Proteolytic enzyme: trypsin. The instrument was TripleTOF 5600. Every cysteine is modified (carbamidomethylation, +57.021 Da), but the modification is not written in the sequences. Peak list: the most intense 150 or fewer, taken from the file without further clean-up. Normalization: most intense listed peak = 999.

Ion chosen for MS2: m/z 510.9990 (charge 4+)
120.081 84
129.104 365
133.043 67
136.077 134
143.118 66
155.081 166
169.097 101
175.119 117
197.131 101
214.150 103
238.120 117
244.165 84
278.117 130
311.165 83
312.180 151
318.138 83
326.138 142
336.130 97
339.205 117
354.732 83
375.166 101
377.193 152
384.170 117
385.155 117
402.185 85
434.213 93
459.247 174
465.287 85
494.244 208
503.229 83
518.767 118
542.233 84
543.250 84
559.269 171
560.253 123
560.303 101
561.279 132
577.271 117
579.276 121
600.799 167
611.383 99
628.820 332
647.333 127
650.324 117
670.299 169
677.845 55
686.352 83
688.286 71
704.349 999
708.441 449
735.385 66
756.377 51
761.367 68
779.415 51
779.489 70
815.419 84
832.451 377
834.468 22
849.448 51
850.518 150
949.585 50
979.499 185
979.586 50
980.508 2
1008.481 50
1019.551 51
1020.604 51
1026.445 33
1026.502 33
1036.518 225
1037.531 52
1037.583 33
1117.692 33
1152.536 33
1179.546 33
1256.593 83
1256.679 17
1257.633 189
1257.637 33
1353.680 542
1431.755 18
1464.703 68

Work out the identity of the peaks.
175.12,y1 +R
312.18,y2 +H
459.25,y3 +F
560.30,y4 +T
647.33,y5 +S
704.35,y6 +G
832.45,y7 +K
979.50,y8 +F
1036.52,y9 +G
518.77,y9²⁺
1256.59,y11 +GY
628.82,y11²⁺
1353.68,y12 +P
402.19,b3 +QLC
503.23,b4 +T
560.25,b5 +G
686.35,y6-H2O
815.42,y7-NH3
1464.70,y13-NH3
761.37,y14-NH3²⁺
384.17,b3-H2O
385.16,b3-NH3
542.23,b5-H2O
670.30,b6-H2O
155.08,int PG
375.17,int PGYG
120.08,imm F
133.04,imm C(cam)
136.08,imm Y
980.51,y8 isotope

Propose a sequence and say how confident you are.
QLCTGQPGYGFKGSTFHR 0.95; alternatively QLCTGQPGFGYKGSTFHR 0.05